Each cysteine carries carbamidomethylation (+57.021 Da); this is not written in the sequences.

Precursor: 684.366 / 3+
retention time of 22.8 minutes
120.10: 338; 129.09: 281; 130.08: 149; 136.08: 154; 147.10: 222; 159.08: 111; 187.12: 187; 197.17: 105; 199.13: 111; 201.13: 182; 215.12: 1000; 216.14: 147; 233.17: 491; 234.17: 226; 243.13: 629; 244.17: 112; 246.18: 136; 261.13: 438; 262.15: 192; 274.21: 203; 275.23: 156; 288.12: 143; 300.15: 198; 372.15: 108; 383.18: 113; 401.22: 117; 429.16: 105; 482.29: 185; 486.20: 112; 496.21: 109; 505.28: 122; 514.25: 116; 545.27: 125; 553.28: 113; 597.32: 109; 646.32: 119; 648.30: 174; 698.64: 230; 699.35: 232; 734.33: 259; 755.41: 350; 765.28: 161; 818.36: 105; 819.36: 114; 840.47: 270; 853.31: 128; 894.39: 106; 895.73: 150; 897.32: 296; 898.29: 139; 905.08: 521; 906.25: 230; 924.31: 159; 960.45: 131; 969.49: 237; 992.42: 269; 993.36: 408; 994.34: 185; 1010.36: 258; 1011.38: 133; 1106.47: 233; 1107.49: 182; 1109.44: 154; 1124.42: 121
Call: IEEGLLTGEVLYHDHVVK
Assignment confidence: almost certain
PTMs: none | Formula: C93H147N23O29 | Intensity explained: 51% | Cleavages seen: 15 of 17 | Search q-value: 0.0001 | Protein match: Protein Peter pan (ppan, Q9VDE5) | Position in protein: 284-301 | Organism: Drosophila melanogaster
Peak labels: 129.09 [y1-H2O], 136.08 [immonium Y], 147.10 [y1], 215.12 [a2], 243.13 [b2], 246.18 [y2], 372.15 [b3], 429.16 [b4], 482.29 [y4], 597.32 [y5], 648.30 [y11++], 699.35 [y12++], 734.33 [y6], 755.41 [y13++], 840.47 [y15++], 897.32 [y7], 898.29 [y7 iso1], 905.08 [y16++], 969.49 [y17++], 992.42 [y8-H2O], 993.36 [y8-NH3], 994.34 [y8-NH3 iso1], 1010.36 [y8], 1011.38 [y8 iso1], 1109.44 [y9]

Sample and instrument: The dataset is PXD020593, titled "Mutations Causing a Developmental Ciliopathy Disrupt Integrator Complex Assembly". Organisms in this study: Drosophila melanogaster and Homo sapiens. Sample details: strain: S2. Proteolysis was carried out with trypsin. Instrument: Orbitrap Fusion. The fragment scans are low resolution (about ±0.5 m/z).